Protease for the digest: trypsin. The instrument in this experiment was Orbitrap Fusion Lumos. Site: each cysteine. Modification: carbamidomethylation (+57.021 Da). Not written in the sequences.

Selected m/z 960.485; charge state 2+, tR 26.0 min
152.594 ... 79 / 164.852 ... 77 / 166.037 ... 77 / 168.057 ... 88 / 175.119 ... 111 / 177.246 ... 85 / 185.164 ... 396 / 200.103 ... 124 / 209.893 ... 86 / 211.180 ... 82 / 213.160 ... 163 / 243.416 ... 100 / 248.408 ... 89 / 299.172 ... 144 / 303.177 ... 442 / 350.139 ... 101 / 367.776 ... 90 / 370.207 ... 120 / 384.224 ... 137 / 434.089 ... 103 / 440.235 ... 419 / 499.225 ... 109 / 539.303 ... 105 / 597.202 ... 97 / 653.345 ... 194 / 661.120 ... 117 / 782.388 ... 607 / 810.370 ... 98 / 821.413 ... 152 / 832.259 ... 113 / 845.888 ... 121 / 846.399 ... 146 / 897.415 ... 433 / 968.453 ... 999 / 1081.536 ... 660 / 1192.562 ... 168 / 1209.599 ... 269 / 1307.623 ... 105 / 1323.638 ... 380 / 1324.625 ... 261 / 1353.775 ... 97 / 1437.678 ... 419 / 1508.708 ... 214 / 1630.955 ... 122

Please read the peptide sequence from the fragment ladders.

Charge 2+ and m/z 960.485 put the neutral mass of the precursor at 1918.955 Da.

y series, C-terminal residue first, counted from water plus a proton (19.018):
y1 175.119: +156.101 = R
y ion 303.177: +128.058 = perhaps Q, or A + G (order unknown)
y ion 440.235: +137.058 = H
y ion 539.303: +99.068 = V
y ion 653.345: +114.042 = N
y ion 782.388: +129.043 = E
y ion 897.415: +115.027 = D
y ion 968.453: +71.038 = A
y ion 1081.536: +113.083 = L/I
y ion 1209.599: +128.063 = Q
y ion 1323.638: +114.039 = N
y ion 1437.678: +114.040 = N
y ion 1508.708: +71.030 = A
Gap between the last y ion and the whole peptide (MH+): 411.25 = a gap (residues unknown)

Together the steps give (411.25 Da)ANNQLADENVH(128.058 Da)R, with each open stretch written as its mass. Any L could be I.

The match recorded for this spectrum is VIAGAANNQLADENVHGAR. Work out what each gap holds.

Gap 411.25 -> VIAGA (411.248)
Gap 128.058 -> GA (128.059)
Calculated mass 1918.961 Da; observed 1918.955 Da.

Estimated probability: 0.99
Peak assignments: [(175.12, "y1"), (303.18, "y3"), (440.24, "y4"), (539.30, "y5"), (653.35, "y6"), (782.39, "y7"), (897.42, "y8"), (968.45, "y9"), (1081.54, "y10"), (1209.60, "y11"), (1323.64, "y12"), (1437.68, "y13"), (1508.71, "y14"), (213.16, "b2"), (1192.56, "y11-NH3"), (810.37, "y16-NH3^2"), (845.89, "y17-NH3^2"), (185.16, "a2"), (200.10, "internal AGA")]